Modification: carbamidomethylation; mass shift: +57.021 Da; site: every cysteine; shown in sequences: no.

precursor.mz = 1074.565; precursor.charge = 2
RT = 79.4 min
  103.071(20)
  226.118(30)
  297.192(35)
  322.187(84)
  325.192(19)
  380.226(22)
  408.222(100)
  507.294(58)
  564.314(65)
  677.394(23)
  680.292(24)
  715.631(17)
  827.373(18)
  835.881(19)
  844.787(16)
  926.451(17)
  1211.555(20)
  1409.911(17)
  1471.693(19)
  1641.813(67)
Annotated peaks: 226.118 int(PQ) | 322.187 y2 | 380.226 a4 | 408.222 b4 | 507.294 b5 | 564.314 b6 | 677.394 b7 | 680.292 y6 | 827.373 y7 | 926.451 y8 | 1211.555 y11 | 1471.693 y13 | 1641.813 y15
Suggested sequence: (+26.02)-VGPQVGLFLDAVVFGGEDFR (0.40)

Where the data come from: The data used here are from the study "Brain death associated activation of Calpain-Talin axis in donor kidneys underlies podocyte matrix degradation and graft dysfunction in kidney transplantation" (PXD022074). The sample was taken from Homo sapiens. The peptides come from proteins digested with trypsin. Data acquired on Q Exactive HF.